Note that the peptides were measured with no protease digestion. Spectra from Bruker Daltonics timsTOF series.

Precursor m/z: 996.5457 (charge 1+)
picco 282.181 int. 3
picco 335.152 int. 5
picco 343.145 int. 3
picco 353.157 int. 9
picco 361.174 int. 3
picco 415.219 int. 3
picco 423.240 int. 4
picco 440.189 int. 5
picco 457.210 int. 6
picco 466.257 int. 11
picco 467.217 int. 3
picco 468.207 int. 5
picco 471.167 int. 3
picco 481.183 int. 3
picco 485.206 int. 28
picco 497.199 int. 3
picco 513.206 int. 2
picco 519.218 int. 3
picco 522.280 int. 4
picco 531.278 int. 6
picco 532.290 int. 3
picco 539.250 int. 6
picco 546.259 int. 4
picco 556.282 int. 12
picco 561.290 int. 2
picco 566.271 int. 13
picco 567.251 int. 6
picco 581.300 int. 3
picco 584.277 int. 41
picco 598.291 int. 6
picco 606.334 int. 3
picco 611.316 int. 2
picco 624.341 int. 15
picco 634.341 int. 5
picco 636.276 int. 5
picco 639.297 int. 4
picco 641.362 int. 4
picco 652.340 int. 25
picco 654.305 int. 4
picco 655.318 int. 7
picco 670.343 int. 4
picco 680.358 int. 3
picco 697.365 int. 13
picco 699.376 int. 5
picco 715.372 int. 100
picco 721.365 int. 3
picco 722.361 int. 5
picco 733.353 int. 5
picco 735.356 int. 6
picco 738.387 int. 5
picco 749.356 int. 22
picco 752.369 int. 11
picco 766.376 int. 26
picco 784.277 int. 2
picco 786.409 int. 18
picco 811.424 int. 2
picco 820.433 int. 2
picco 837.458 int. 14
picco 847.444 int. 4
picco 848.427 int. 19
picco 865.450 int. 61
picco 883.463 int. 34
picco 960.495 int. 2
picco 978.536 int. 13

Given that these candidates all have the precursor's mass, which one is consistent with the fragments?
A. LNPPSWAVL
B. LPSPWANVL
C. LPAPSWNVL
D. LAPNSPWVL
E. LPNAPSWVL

Answer: C (LPAPSWNVL).

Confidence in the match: 99%
Fragment assignments: {"y6": 715.372, "b8": 865.450, "internal PSWNV": 584.277, "y8": 883.463, "internal PSWN": 485.206, "b7": 766.376, "b6": 652.340, "b7-NH3": 749.356, "b8-NH3": 848.427, "y7": 786.409, "a6": 624.341, "a8": 837.458, "p-H2O": 978.536, "y6-H2O": 697.365, "b5": 466.257, "internal PAPSW": 539.250, "y4": 531.278, "a7": 738.387, "b6-H2O": 634.341, "b8-H2O": 847.444, "b3": 282.181, "y4 M+1": 532.290}